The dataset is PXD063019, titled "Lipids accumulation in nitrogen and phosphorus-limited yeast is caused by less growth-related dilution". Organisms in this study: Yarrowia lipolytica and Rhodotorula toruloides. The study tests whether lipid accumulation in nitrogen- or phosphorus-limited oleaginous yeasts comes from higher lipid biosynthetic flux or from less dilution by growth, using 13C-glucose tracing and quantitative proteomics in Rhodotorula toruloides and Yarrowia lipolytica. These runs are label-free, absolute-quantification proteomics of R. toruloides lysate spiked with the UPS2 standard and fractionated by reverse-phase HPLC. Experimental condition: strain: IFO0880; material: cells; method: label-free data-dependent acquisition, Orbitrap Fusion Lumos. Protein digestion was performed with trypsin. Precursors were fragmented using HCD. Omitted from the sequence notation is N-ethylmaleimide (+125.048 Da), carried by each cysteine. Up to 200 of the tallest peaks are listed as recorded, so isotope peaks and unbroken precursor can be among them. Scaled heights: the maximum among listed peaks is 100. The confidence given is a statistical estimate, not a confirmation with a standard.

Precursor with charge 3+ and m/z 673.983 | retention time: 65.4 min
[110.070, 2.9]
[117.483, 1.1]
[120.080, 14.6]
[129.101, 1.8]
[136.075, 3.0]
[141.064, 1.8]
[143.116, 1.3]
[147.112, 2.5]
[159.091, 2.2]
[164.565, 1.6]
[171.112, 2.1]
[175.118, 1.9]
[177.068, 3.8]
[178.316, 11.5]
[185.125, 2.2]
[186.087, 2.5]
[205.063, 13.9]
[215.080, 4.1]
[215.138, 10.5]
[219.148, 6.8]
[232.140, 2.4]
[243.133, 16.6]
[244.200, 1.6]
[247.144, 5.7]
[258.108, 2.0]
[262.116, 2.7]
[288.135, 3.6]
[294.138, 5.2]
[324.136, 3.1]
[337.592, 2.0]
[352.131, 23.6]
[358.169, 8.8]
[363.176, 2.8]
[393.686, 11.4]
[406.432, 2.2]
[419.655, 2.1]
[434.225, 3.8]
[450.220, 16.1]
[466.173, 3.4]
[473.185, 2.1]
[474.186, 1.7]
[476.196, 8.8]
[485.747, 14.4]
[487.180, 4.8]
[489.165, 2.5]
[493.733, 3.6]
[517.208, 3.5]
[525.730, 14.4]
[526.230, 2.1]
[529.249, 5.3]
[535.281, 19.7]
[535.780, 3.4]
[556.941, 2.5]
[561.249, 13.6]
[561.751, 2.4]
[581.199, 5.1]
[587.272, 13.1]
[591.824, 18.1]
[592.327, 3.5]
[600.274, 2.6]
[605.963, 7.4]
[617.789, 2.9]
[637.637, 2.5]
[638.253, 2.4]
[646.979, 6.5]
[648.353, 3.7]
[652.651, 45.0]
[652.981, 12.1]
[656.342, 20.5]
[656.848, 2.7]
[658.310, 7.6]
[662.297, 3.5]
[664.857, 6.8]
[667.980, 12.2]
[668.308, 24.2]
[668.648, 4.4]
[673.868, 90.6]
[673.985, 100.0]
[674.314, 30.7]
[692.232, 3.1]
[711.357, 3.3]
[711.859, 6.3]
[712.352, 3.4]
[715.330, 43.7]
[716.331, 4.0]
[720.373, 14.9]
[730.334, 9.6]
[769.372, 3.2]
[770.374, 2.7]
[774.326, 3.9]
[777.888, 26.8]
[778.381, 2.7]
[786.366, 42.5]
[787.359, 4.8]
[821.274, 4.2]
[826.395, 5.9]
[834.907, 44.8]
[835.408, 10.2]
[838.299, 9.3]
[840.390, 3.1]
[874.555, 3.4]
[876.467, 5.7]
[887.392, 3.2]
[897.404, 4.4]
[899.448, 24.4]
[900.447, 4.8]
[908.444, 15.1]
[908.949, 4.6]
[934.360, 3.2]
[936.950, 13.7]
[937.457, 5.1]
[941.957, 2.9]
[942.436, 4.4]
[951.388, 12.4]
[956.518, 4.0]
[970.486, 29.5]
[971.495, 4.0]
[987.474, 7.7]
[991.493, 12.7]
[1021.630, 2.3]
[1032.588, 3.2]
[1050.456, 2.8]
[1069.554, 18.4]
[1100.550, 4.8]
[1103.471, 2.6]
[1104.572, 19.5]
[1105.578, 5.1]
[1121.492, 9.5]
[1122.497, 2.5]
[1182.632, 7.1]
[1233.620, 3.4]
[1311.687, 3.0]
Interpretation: M[Oxidation]GFNDQEIVALAGAHSMGR, probability 0.99
Calculated mass: 2018.9302 Da
Intensity explained: 70%
Bonds covered: 17 of 18
Order not shown by the fragments: H15-S16
Annotated peaks:
  175.118 y1+
  232.140 y2+
  363.176 y3+
  587.272 y5+
  294.138 y5++
  658.310 y6+
  715.330 y7+
  358.169 y7++
  786.366 y8+
  393.686 y8++
  899.448 y9+
  970.486 y10+
  485.747 y10++
  1069.554 y11+
  535.281 y11++
  1182.632 y12+
  591.824 y12++
  1311.687 y13+
  656.342 y13++
  720.373 y14++
  777.888 y15++
  834.907 y16++
  556.941 y16+++
  908.444 y17++
  605.963 y17+++
  936.950 y18++
  205.063 b2+
  352.131 b3+
  466.173 b4+
  581.199 b5+
  838.299 b7+
  951.388 b8+
  1050.456 b9+
  1121.492 b10+
  711.859 y14-NH3++
  769.372 y15-NH3++
  826.395 y16-NH3++
  141.064 b2-CH4SO+
  288.135 b3-CH4SO+
  692.232 b6-NH3+
  821.274 b7-NH3+
  887.392 b8-CH4SO+
  934.360 b8-NH3+
  1103.471 b10-H2O+
  177.068 a2+
  324.136 a3+
  652.651 parent-CH4SO+++
  667.980 parent-H2O+++
  668.308 parent-NH3+++
  673.985 parent+++
  143.116 int. VA-CO
  171.112 int. VA
  215.138 int. EI-CO
  243.133 int. EI
  258.108 int. QE
  262.116 int. FN
  487.180 int. NDQE
  110.070 immonium H
  120.080 immonium F
  535.780 y11++ isotope
  592.327 y12++ isotope
  652.981 parent-CH4SO+++ isotope
  656.848 y13++ isotope
  668.648 parent-NH3+++ isotope
  674.314 parent+++ isotope
  716.331 y7+ isotope
  835.408 y16++ isotope
  900.447 y9+ isotope
  908.949 y17++ isotope
  937.457 y18++ isotope
  971.495 y10+ isotope
  1122.497 b10+ isotope